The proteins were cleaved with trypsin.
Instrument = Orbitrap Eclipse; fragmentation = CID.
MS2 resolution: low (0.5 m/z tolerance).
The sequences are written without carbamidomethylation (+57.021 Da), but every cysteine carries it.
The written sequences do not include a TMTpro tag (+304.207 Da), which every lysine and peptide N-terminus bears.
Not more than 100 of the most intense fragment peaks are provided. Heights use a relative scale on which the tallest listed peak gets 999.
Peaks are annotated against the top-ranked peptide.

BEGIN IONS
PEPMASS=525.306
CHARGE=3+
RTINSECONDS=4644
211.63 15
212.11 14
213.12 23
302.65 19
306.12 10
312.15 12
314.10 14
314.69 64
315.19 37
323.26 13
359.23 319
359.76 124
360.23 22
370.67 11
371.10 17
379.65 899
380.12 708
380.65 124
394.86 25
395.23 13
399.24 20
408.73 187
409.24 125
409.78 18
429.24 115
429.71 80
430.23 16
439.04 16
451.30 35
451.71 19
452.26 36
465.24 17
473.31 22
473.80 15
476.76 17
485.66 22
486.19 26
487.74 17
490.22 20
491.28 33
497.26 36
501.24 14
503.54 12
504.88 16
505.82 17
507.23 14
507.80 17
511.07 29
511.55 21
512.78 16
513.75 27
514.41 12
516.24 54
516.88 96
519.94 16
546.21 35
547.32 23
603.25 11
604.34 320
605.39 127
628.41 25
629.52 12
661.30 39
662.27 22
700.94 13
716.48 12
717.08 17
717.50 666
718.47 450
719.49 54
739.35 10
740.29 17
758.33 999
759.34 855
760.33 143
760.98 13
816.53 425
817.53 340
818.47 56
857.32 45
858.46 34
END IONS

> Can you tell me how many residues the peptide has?
11 amino acid residues.

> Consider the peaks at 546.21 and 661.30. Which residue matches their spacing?
The match is aspartate (D): gap 115.09, residue mass 115.03.

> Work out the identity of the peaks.
m/z 359.23: b4^2
m/z 379.65: y6^2
m/z 399.24: y3
m/z 408.73: b5^2
m/z 429.24: y7^2
m/z 473.31: b2-H2O
m/z 485.66: y8^2
m/z 491.28: b2
m/z 546.21: y4
m/z 604.34: b3
m/z 605.39: b3+i
m/z 661.30: y5
m/z 717.50: b4
m/z 758.33: y6
m/z 816.53: b5
m/z 857.32: y7

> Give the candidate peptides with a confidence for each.
SVLLVPDFSHR, probability 0.99

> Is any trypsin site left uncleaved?
Zero.

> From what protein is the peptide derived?
Amidohydrolase-related domain-containing protein (KY5_0294c, A0A291Q146), residues 72 to 82.

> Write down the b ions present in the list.
b2, b3, b4 and b5.